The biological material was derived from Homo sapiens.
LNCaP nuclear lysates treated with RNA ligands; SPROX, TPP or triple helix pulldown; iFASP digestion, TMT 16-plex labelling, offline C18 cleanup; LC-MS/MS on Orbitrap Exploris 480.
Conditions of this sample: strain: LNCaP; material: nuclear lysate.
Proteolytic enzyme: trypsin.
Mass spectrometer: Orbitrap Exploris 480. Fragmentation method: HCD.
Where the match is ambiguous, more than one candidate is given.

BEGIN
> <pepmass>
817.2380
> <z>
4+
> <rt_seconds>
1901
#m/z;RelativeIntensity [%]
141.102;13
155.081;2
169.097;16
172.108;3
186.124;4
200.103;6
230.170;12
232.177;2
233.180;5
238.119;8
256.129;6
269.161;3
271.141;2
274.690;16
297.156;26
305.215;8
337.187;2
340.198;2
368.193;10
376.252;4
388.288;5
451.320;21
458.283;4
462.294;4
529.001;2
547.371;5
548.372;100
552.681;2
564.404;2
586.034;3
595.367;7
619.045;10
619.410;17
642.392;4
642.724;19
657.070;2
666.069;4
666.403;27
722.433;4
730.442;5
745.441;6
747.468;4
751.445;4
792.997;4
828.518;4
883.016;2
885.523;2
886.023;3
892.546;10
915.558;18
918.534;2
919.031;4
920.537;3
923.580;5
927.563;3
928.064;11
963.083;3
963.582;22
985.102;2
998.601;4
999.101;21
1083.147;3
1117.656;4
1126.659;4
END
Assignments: 141.10 int(AP-28) | 169.10 int(AP) | 172.11 int(AQ-28) | 200.10 int(AQ) | 238.12 int(PAS-18) | 256.13 int(PAS) | 271.14 int(AQA) | 274.69 y2^2+ | 297.16 int(PAQ) | 305.22 cleaved tag | 368.19 int(PAQA) | 376.25 b1 | 451.32 y1 | 458.28 y6^2+ | 462.29 b3^2+ | 529.00 b6^3+ | 548.37 y2 | 552.68 b7^3+ | 595.37 b8^3+ | 619.05 b9^3+ | 619.41 y3 | 642.72 b10^3+ | 666.40 b11^3+ | 722.43 b13^3+ | 730.44 y4-17 | 747.47 y4 | 751.45 b14^3+ | 793.00 b6^2+ | 828.52 b7^2+ | 892.55 b8^2+ | 915.56 y6 | 923.58 b3 | 928.06 b9^2+ | 963.58 b10^2+ | 999.10 b11^2+ | 1083.15 b13^2+ | 1117.66 b14-18^2+ | 1126.66 b14^2+
Call: [TMTpro]-AK[TMTpro]DQTK[TMTpro]AQAAAPASVPAQAPK[TMTpro] (almost certain, 99%)
Formula: C120[13C]28H249N31[15N]8O41
Calculated monoisotopic mass: 3264.9300 Da
Mass error: -2.2 ppm
Intensity explained: 83%
Bond coverage: 15 of 20
Order not fixed by the main ion series: K2-D3, Q4-K6, P12-A13, P16-A17